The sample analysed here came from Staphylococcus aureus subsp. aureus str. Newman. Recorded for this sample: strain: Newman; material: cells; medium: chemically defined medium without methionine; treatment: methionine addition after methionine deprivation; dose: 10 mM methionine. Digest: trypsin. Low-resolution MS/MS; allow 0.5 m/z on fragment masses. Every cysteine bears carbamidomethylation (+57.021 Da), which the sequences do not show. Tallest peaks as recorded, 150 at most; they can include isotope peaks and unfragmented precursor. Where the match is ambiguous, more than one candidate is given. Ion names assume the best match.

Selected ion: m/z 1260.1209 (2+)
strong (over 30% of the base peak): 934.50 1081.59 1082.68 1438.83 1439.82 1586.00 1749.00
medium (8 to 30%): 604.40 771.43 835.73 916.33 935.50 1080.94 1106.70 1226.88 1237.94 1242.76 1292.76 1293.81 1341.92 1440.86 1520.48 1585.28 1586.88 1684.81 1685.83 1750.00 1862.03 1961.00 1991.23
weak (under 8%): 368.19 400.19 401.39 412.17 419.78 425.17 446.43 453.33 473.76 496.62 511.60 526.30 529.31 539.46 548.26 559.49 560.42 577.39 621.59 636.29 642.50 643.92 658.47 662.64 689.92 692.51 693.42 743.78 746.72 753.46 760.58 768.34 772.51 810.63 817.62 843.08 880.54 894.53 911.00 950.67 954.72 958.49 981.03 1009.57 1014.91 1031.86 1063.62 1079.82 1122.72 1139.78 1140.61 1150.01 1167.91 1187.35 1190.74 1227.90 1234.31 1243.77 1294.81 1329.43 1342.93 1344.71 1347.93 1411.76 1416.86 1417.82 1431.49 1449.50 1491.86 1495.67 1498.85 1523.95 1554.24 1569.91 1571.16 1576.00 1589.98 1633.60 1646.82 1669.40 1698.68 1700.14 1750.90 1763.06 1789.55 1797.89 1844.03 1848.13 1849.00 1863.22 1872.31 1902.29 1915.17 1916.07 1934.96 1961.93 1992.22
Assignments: 446.43 (y3), 559.49 (y4), 835.73 (y6), 950.67 (y7), 1079.82 (y8), 1226.88 (y9), 1341.92 (y10), 1438.83 (y11), 1586.00 (y12), 1749.00 (y13), 1862.03 (y14), 1991.23 (y15), 400.19 (b4), 529.31 (b5), 658.47 (b6), 771.43 (b7), 934.50 (b8), 1081.59 (b9), 1569.91 (b13), 1684.81 (b14), 1961.00 (b16), 817.62 (y6-H2O), 1844.03 (y14-H2O), 753.46 (b7-H2O), 1063.62 (b9-H2O), 916.33 (b8-H2O or b15-NH3^2+), 560.42 (y4 iso1), 772.51 (b7 iso1), 935.50 (b8 iso1), 1082.68 (b9 iso1), 1227.90 (y9 iso1), 1342.93 (y10 iso1), 1439.82 (y11 iso1), 1586.88 (y12 iso1), 1685.83 (b14 iso1), 1750.00 (y13 iso1), 1863.22 (y14 iso1), 1961.93 (b16 iso1), 1992.22 (y15 iso1)
Proposed sequence: KGDVEEIYFPDFEDYILLWK
Estimated confidence: 99%
Modified residues: none
Molecular formula: C122H171N23O35
Precursor error: -1.4 ppm
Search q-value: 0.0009
From protein: Uncharacterized N-acetyltransferase SAV1176 (SAV1176, Q931T2)
Location: 65-84
Species: Staphylococcus aureus
Measured neutral mass: 2518.227 Da
Residues whose order the peaks leave open: K1-V4, Y15-I16, L18-K20